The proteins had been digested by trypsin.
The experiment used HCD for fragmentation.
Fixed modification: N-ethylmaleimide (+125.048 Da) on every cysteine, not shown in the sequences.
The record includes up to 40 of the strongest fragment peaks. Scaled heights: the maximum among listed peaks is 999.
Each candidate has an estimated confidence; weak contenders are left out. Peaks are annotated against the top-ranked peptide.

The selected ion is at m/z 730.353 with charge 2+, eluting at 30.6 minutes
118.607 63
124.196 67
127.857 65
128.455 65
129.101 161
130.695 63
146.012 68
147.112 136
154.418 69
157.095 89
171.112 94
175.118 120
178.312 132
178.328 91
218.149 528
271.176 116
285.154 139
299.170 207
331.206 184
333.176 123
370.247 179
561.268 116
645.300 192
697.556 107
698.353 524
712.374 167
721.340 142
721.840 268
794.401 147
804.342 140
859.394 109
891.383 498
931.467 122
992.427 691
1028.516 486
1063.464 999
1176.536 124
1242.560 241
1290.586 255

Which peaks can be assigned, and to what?
147.112 → y1 +K
218.149 → y2 +A
333.176 → y3 +D
794.401 → y7
931.467 → y8 +H
1028.516 → y9 +P
645.300 → y11^2 +M(+15.99)N
171.112 → b2 +VA
1242.560 → b11
129.101 → y1-H2O
698.353 → parent-CH4SO^2
721.340 → parent-H2O^2
721.840 → parent-NH3^2

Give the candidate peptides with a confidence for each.
VAM(+15.99)NPHNTVFDAK (0.99)

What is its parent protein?
Heat shock protein 70 family (AAT19DRAFT_9983, A0A2T0A1H5, Rhodotorula toruloides), residues 58 to 70; the same sequence is also encoded elsewhere (other genes: 3).

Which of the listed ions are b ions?
b2 and b11.

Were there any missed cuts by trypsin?
There are none.